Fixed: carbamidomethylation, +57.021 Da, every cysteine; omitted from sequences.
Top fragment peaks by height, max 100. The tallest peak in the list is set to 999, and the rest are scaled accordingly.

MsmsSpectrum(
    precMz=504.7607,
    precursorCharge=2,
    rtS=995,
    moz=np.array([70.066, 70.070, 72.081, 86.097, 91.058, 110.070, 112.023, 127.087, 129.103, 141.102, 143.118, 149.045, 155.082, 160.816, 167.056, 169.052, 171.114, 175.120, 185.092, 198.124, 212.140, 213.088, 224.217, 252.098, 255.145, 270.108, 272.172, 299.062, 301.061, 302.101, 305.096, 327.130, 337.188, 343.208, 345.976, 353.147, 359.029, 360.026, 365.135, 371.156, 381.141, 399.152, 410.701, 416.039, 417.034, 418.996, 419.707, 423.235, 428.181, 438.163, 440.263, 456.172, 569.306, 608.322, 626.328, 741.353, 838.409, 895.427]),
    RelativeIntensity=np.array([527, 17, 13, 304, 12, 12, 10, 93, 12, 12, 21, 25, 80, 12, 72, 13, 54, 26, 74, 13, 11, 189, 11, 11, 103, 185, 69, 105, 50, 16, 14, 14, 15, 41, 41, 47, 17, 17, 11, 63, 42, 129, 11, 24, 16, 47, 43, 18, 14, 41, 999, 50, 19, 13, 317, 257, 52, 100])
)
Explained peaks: 175.120 = y1 +R, 272.172 = y2 +P, 343.208 = y3 +A, 440.263 = y4 +P, 569.306 = y5 +E, 626.328 = y6 +G, 741.353 = y7 +D, 838.409 = y8 +P, 419.707 = y8++, 895.427 = y9 +G, 171.114 = b2 +LG, 255.145 = y2-NH3, 423.235 = y4-NH3, 608.322 = y6-H2O, 410.701 = y8-H2O++, 143.118 = a2, 127.087 = internal GP-CO, 155.082 = internal GP, 185.092 = internal PD-CO, 213.088 = internal PD, 270.108 = internal GPD, 302.101 = internal DGE, 327.130 = internal GPDG, 399.152 = internal PDGE, 70.066 = imm. P, 86.097 = imm. L/I
Likeliest peptide: LGPDGEPAPR
Confidence in the match: secure, 99%
Could also be: nothing close
Modifications: none; Elemental formula: C43H69N13O15; Calculated mass: 1007.5036 Da; Bonds covered: 9 of 9; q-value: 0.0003; Organism: Sordaria macrospora; Order not fixed by the main ion series: none

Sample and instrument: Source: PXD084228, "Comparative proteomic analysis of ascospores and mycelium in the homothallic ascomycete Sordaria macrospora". Sample from Sordaria macrospora. Sample conditions: genotype: wild type; medium: SWG medium. Protease for the digest: trypsin. Acquired on Q Exactive HF with HCD.